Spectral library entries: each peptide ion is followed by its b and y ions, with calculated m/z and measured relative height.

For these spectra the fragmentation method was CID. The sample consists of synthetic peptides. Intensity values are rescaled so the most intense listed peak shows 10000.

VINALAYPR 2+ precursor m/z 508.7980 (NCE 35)
(175.119 1267) y(1)+
(213.160 2113) b(2)+
(253.640 282) y(4)++
(272.172 4507) y(2)+
(310.182 141) y(5)++
(327.203 1691) b(3)+
(345.700 282) y(6)++
(398.240 5068) b(4)+
(402.722 1409) y(7)++
(435.235 9717) y(3)+
(459.264 1267) y(8)++
(582.361 5210) b(6)+
(619.356 4648) y(5)+
(690.393 1971) y(6)+
(745.424 1971) b(7)+
(804.436 10000) y(7)+
(842.477 282) b(8)+

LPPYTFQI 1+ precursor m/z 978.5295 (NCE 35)
(407.229 100) y(3)+
(471.260 1200) b(4)+
(508.277 200) y(4)+
(572.308 1400) b(5)+
(671.340 600) y(5)+
(719.376 5898) b(6)+
(768.393 4800) y(6)+
(847.435 10000) b(7)+
(865.445 6499) y(7)+

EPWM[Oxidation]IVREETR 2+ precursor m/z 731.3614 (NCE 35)
(276.167 3201) y(2)+
(395.214 400) y(6)++
(405.209 400) y(3)+
(534.252 200) y(4)+
(560.217 100) b(4)+
(618.314 600) y(9)++
(644.306 200) b(10)++
(666.840 9199) y(10)++
(673.301 600) b(5)+
(690.353 10000) y(5)+
(772.370 500) b(6)+
(789.421 100) y(6)+
(928.471 100) b(7)+
(1057.514 600) b(8)+
(1186.556 3000) b(9)+
(1287.604 300) b(10)+

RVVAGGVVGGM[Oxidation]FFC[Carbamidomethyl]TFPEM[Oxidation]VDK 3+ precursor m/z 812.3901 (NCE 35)
(262.140 200) y(2)+
(355.245 200) b(3)+
(361.208 300) y(3)+
(367.673 300) y(6)++
(426.282 200) b(4)+
(441.207 100) y(7)++
(483.304 200) b(5)+
(491.731 100) y(8)++
(500.274 500) b(11)++
(508.244 200) y(4)+
(540.325 200) b(6)+
(571.746 600) y(9)++
(573.808 700) b(12)++
(637.286 400) y(5)+
(639.394 900) b(7)+
(645.281 600) y(10)++
(647.342 1700) b(13)++
(718.815 600) y(11)++
(727.358 1600) b(14)++
(734.339 10000) y(6)+
(738.462 1500) b(8)+
(777.881 1500) b(15)++
(792.333 1500) y(12)++
(795.484 1100) b(9)+
(820.843 200) y(13)++
(849.354 900) y(14)++
(851.416 6602) b(16)++
(852.505 1000) b(10)+
(881.407 2300) y(7)+
(898.888 900) y(15)++
(899.942 700) b(17)++
(948.422 200) y(16)++
(964.463 900) b(18)++
(976.933 200) y(17)++
(982.455 1899) y(8)+
(999.540 800) b(11)+
(1005.444 700) y(18)++
(1037.981 1300) b(19)++
(1040.963 400) y(19)++
(1087.515 2000) b(20)++
(1140.031 100) y(21)++
(1142.486 2200) y(9)+
(1145.029 600) b(21)++
(1146.609 600) b(12)+
(1289.554 700) y(10)+
(1293.677 600) b(13)+
(1436.622 300) y(11)+
(1453.708 100) b(14)+
(1697.701 100) y(14)+
(1701.824 200) b(16)+